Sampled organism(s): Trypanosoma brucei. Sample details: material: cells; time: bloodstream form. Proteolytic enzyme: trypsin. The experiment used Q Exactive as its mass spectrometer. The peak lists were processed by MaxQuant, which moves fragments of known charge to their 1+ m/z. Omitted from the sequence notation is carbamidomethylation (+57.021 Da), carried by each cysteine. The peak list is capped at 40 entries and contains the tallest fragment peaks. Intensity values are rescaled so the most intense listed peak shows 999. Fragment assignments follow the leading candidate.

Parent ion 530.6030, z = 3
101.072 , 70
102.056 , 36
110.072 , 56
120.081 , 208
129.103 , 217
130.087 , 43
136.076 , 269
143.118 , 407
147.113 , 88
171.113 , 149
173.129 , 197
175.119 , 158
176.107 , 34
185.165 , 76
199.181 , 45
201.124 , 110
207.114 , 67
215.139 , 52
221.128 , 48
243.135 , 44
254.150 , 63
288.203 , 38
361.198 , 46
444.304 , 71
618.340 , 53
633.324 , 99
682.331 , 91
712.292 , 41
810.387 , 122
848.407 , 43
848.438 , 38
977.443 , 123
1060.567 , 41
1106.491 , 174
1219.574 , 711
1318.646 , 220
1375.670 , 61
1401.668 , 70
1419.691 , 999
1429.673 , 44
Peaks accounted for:
- y1 +R, 175.119
- y2 +L, 288.203
- y3 +R, 444.304
- y6 +ECD, 848.407
- y7 +E, 977.443
- y8 +E, 1106.491
- y9 +L, 1219.574
- y10 +V, 1318.646
- y11 +T, 1419.691
- b2 +AV, 171.113
- y11-H2O, 1401.668
- b3-H2O, 254.150
- a2, 143.118
- internal-VT-CO, 173.129
- internal-VT, 201.124
- internal-LE-CO, 215.139
- internal-LE, 243.135
- E immonium, 102.056
Match: AVTVLEEECDRLR
Posterior probability: 0.99
PTMs: only the fixed ones | Bond coverage: 9 of 12 | From protein: C2H2-type domain-containing protein (Tb10.70.5020, Q38BY1) | Location: 183-195 | Protein's organism: Trypanosoma brucei